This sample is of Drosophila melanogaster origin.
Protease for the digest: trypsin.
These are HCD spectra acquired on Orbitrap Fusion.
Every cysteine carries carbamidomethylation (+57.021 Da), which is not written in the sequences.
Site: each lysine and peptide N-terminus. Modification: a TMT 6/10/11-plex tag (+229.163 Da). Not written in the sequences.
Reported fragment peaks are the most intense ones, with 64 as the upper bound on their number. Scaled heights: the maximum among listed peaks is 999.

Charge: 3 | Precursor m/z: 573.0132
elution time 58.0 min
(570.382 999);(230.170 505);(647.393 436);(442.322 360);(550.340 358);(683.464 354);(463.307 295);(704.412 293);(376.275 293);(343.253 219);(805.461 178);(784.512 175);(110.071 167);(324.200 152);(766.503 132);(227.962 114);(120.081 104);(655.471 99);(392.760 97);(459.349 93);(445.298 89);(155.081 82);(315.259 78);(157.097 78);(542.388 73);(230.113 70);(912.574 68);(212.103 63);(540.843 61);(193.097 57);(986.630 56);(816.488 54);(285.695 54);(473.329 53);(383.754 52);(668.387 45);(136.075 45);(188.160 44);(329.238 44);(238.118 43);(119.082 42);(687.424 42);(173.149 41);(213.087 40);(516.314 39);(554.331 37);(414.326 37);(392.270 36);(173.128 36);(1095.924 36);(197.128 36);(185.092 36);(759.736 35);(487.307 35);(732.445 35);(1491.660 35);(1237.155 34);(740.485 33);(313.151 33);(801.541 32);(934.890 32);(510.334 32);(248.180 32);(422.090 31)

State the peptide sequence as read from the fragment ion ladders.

Taking the precursor at m/z 573.0132 with its charge of 3+, we get a neutral mass of 1716.018 Da.

y series, reading in from the C-terminus, initial value water plus a proton (19.018):
y1 376.275: +357.257 = K(+229.16)
y2 463.307: +87.032 = S
y3 550.340: +87.033 = S
y4 647.393: +97.053 = P
y5 704.412: +57.019 = G
y6 805.461: +101.049 = T
Delta (MH+ - last y): 911.56 = an unread stretch

b series, read from the N-terminus, starting from a proton (1.007):
b1 343.253: +342.246 = L/I with the terminal +229.16
b2 442.322: +99.069 = V
b3 570.382: +128.060 = Q
b4 683.464: +113.082 = L/I
b5 784.512: +101.048 = T
b6 912.574: +128.062 = Q

So the match is LVQITQTGPSSK, and its mass works out to 1716.019 Da. Note that the steps do not separate L from I.

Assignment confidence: almost certain
Peak labels: 155.08 = internal GP, 157.10 = internal PS-CO, 185.09 = internal PS, 212.10 = internal TQ-H2O, 230.11 = internal TQ, 230.17 = intact tag, 315.26 = a1+, 324.20 = y4++, 343.25 = b1+, 376.28 = y1+, 414.33 = a2+, 442.32 = b2+, 445.30 = y2-H2O+, 463.31 = y2+, 542.39 = a3+, 550.34 = y3+, 570.38 = b3+, 647.39 = y4+, 655.47 = a4+, 683.46 = b4+, 704.41 = y5+, 766.50 = b5-H2O+, 784.51 = b5+, 805.46 = y6+, 912.57 = b6+